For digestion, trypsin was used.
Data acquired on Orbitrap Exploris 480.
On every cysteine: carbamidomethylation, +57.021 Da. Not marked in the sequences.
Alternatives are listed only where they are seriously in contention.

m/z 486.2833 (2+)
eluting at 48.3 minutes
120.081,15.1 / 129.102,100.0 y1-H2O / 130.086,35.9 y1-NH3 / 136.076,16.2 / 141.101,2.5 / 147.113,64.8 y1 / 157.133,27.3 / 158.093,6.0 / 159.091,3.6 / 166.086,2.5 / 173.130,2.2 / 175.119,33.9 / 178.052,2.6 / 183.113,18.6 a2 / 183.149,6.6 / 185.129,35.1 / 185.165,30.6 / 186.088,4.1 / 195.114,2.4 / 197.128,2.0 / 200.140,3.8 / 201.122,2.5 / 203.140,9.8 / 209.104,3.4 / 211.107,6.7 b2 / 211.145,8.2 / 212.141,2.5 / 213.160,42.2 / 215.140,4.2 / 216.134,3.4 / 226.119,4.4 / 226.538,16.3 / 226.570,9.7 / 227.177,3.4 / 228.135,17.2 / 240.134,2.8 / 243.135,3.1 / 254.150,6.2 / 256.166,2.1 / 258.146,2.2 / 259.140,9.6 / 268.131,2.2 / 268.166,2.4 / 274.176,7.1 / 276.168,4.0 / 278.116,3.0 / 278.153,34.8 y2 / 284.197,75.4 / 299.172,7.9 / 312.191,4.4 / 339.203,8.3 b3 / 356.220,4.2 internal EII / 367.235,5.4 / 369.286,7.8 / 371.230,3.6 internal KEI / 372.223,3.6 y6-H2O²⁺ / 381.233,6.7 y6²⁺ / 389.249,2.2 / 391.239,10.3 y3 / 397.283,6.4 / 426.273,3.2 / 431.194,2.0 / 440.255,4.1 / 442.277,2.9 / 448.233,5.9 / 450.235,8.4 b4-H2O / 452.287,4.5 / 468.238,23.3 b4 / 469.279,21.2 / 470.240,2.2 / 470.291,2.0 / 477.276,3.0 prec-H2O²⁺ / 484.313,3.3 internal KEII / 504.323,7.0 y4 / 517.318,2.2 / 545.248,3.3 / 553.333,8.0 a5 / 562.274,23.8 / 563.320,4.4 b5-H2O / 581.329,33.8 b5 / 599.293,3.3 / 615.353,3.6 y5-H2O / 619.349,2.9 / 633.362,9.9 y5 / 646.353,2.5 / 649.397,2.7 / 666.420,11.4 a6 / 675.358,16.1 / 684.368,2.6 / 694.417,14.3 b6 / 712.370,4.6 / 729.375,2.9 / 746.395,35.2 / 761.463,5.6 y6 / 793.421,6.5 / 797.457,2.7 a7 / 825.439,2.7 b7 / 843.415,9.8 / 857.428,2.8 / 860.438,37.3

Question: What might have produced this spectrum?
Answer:
* [Gln->pyro-Glu]-QVKEIIMK (very strong)

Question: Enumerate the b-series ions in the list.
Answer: b2, b3, b4, b5, b6 and b7.